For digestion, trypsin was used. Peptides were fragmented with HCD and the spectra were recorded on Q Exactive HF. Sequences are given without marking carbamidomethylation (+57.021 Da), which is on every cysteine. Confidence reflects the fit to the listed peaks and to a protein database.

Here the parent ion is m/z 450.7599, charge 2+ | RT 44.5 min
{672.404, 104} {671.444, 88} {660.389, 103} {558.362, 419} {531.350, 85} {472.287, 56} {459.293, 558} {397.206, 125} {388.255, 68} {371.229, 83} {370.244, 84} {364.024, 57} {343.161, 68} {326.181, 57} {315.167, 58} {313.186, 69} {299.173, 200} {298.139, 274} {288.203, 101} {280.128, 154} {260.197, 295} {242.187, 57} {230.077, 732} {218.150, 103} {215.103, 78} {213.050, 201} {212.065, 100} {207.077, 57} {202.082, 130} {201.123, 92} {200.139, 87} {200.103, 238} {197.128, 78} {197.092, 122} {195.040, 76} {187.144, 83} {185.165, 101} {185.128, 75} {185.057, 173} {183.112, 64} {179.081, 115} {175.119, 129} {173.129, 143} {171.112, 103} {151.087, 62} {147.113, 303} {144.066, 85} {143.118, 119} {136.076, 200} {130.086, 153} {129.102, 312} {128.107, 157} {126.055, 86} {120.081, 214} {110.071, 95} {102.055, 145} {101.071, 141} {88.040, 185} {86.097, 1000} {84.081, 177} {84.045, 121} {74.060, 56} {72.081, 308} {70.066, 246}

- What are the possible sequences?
  DNIVAQLK
Reliability: 0.99

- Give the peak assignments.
  72.081 = Imm-V; 84.045 = Imm-Q-NH3; 84.081 = Imm-K-NH3; 86.097 = Imm-L/I; 88.040 = a1+; 101.071 = Imm-Q; 129.102 = y1-H2O+; 130.086 = y1-NH3+; 143.118 = internal VA-CO; 147.113 = y1+; 171.112 = internal VA; 200.103 = internal AQ; 202.082 = a2+; 212.065 = b2-H2O+; 213.050 = b2-NH3+; 230.077 = b2+; 242.187 = y2-H2O+; 260.197 = y2+; 299.173 = internal VAQ; 313.186 = internal AQL; 315.167 = a3+; 343.161 = b3+; 370.244 = y3-H2O+; 371.229 = y3-NH3+; 388.255 = y3+; 459.293 = y4+; 558.362 = y5+; 671.444 = y6+

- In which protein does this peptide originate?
  Interferon regulatory factor 6 (IRF6, O14896), residues 430 to 437.

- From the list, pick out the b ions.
  b2 and b3.

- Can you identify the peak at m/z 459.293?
  You are looking at y4+ at m/z 459.293, which corresponds to the last 4 residues (AQLK), charge 1+.